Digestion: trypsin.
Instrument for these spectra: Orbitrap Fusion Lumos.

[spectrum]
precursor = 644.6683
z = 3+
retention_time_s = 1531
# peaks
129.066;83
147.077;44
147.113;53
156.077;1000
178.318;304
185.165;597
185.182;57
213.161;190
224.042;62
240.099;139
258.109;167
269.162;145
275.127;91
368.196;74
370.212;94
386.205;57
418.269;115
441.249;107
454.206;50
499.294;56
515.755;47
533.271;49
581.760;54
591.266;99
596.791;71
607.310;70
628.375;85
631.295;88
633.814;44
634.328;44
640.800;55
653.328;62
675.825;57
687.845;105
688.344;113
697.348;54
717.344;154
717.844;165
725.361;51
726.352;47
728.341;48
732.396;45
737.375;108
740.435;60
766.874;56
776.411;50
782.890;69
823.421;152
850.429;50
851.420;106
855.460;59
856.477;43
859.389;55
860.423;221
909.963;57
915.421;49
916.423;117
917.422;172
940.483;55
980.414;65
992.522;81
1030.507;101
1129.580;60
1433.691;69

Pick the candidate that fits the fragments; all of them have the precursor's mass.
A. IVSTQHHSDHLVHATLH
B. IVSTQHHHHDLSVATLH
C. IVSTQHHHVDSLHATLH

The peptide is IVSTQHHHHDLSVATLH (B). Matches among the b and y ions: 9 for A, 14 for B and 11 for C.

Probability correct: 99%
Peaks accounted for: y1 (156.08) | a2 (185.17) | b2 (213.16) | y2 (269.16) | internal-HH (275.13) | y3 (370.21) | y4 (441.25) | internal-STQH (454.21) | b10++ (596.79) | b11++ (653.33) | b12-H2O++ (687.85) | b12-H2O++ isotope (688.34) | b13-H2O++ (737.38) | y7 (740.44) | b15-H2O++ (823.42) | y15-H2O++ (851.42) | y8 (855.46) | y15++ (860.42) | y16++ (909.96) | b8 (940.48) | y9 (992.52) | y10 (1129.58)